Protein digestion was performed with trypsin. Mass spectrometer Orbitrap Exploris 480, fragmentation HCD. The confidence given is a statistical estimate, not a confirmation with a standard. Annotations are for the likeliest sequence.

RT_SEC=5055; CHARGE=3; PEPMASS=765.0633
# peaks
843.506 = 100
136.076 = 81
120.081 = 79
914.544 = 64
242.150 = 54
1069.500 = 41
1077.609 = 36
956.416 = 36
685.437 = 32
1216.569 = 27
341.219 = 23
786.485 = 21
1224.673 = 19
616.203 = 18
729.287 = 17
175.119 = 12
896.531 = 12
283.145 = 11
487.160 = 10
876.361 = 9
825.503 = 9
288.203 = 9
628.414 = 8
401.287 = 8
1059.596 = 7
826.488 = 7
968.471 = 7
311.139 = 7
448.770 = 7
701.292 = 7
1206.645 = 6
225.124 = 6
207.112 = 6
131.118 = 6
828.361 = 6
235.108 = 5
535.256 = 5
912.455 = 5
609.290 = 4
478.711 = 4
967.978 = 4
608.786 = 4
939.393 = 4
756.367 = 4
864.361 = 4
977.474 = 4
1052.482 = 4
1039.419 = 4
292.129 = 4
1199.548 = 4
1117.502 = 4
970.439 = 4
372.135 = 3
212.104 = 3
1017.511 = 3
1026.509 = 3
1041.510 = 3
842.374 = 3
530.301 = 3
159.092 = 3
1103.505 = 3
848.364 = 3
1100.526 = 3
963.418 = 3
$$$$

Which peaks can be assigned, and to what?
175.119: y1, 288.203: y2, 401.287: y3, 628.414: y5, 685.437: y6, 786.485: y7, 843.506: y8, 914.544: y9, 1077.609: y10, 1224.673: y11, 1026.509: y18^2, 242.150: b2, 341.219: b3, 956.416: b8, 1069.500: b9, 1216.569: b10, 825.503: y8-18, 896.531: y9-18, 448.770: y9-18^2, 1059.596: y10-18, 530.301: y10-18^2, 967.978: y17-18^2, 968.471: y17-17^2, 1017.511: y18-18^2, 225.124: b2-17, 939.393: b8-17, 1052.482: b9-17, 1199.548: b10-17, 1041.510: a9, 207.112: YA-28 internal, 212.104: PN internal, 235.108: YA internal, 283.145: FY-28 internal, 292.129: YAG internal, 311.139: FY internal, 372.135: PNC[Carbamidomethyl] internal, 487.160: PNC[Carbamidomethyl]D internal, 616.203: PNC[Carbamidomethyl]DE internal, 729.287: PNC[Carbamidomethyl]DEI internal, 120.081: Imm-F, 136.076: Imm-Y

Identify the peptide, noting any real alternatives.
IQVPNC[Carbamidomethyl]DEIFYAGTGNLLLR
Confidence: 99%

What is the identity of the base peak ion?
The m/z 843.506 peak is y8, meaning the last 8 residues (GTGNLLLR), charge 1+.

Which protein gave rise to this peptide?
Coatomer subunit alpha (Copa, Q8CIE6), residues 448 to 467.

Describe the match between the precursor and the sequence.
m/z (calc) = 765.0597; error = +4.7 ppm.